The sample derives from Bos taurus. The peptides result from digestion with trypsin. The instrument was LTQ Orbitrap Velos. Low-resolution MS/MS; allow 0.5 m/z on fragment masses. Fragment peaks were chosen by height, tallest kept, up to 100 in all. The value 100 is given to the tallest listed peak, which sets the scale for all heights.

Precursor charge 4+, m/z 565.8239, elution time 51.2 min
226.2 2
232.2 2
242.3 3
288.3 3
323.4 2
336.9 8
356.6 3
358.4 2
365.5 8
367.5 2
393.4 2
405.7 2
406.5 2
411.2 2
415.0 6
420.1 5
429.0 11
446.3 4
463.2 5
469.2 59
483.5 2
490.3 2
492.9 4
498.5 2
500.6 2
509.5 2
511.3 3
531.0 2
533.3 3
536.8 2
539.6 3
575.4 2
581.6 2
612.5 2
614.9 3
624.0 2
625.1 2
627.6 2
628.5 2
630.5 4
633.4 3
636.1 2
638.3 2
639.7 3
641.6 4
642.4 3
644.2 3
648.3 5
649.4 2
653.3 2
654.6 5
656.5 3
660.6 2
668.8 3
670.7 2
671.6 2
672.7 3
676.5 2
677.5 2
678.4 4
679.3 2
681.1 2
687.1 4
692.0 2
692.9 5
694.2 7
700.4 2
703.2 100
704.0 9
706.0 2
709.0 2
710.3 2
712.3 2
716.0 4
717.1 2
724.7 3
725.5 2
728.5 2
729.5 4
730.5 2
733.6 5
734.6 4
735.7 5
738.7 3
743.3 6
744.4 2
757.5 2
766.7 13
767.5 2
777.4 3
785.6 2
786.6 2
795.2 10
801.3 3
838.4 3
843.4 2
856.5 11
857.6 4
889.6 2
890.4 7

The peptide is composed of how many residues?
Residues: 22.

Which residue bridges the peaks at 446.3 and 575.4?
The two peaks differ by 129.1; this matches glutamate (E), residue mass 129.0.

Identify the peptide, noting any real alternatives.
GQKVLDSGAPIRIPVGPETLGR [confident, 99%]

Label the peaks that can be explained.
  703.2 y13^2
  469.2 y13^3
  766.7 b15^2
  429.0 b9^2
  856.5 b9
  795.2 b16^2
  336.9 y6^2
  446.3 y4
  857.6 b9 M+1
  575.4 y5